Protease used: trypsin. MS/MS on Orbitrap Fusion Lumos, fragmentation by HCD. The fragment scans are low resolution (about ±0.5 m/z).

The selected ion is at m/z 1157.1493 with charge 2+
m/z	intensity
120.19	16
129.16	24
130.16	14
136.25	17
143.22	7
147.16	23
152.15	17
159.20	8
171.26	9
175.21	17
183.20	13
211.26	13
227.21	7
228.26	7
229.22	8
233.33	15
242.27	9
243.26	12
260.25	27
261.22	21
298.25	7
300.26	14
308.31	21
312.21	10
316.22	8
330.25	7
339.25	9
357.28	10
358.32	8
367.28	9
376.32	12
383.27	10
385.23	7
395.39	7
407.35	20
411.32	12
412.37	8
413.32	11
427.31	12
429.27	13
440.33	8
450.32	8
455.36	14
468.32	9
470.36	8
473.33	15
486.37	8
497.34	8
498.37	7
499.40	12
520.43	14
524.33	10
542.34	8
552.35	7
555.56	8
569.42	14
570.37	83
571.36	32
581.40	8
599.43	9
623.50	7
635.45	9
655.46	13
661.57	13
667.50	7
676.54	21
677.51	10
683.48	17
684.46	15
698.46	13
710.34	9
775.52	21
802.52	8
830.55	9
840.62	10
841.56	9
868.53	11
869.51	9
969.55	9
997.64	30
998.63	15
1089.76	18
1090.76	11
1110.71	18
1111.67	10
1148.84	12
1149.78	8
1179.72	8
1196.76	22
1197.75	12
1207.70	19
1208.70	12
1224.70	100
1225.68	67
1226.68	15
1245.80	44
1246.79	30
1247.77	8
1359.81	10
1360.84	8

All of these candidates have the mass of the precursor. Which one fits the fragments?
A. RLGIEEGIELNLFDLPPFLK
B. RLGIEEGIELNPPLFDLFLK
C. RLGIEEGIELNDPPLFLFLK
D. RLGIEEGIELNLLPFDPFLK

Best fit: B

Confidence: 99%
Identified fragments:
- 1224.70: b11
- 1225.68: b11 isotope
- 997.64: b9
- 260.25: y2
- 129.16: a1 or y1-H2O
- 147.16: y1
- 1196.76: a11
- 407.35: y3
- 1207.70: b11-NH3
- 1089.76: y9
- 1110.71: b10
- 120.19: immonium F
- 998.63: b9 isotope
- 520.43: y4
- 569.42: b5
- 698.46: b6
- 243.26: y2-NH3
- 1208.70: b11-NH3 isotope
- 868.53: b8
- 1090.76: y9 isotope
- 1111.67: b10 isotope
- 840.62: a8
- 635.45: y5
- 969.55: a9
- 242.27: a2 or y2-H2O
- 440.33: b4
- 552.35: b5-NH3